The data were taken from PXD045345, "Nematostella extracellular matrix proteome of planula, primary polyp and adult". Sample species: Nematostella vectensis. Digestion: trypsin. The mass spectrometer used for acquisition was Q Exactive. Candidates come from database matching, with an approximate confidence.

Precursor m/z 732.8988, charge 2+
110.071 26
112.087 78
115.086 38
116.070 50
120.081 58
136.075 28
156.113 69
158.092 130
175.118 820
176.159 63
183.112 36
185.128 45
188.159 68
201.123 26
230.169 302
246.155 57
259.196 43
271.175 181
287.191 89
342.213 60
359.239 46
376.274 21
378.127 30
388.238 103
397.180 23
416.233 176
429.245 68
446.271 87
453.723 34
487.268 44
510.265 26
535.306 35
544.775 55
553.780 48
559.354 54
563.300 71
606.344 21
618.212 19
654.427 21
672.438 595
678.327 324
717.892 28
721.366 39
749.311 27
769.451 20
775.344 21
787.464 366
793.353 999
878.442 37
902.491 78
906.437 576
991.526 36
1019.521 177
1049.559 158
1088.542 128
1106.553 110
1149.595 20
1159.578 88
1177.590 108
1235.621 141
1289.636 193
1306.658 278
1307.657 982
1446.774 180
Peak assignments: 175.12 y1 | 359.24 y3 | 446.27 y4 | 559.35 y5 | 672.44 y6 | 787.46 y7 | 902.49 y8 | 1049.56 y9 | 287.19 b1 | 416.23 b2 | 563.30 b3 | 678.33 b4 | 793.35 b5 | 906.44 b6 | 1019.52 b7 | 1106.55 b8 | 1177.59 b9 | 158.09 y1-NH3 | 271.18 y2-NH3 | 342.21 y3-NH3 | 429.25 y4-NH3 | 654.43 y6-H2O | 769.45 y7-H2O | 775.34 b5-H2O | 1088.54 b8-H2O | 1159.58 b9-H2O | 259.20 a1 | 388.24 a2 | 535.31 a3 | 878.44 a6 | 991.53 a7 | 1149.60 a9 | 183.11 internal IS-H2O | 185.13 internal AL | 201.12 internal IS | 378.13 internal FDD | 112.09 immonium R-NH3 | 120.08 immonium F | 230.17 cleaved tag
Best match: [TMT6plex]-GEFDDLISALR
Match confidence: 0.99
Other contenders: -
Modified residues: a TMT 6/10/11-plex tag on the N-terminus
Chemical formula: C62[13C]4H106N15[15N]O21
Precursor mass error: +0.5 ppm
Intensity explained: 71%
Bonds covered: 10 of 10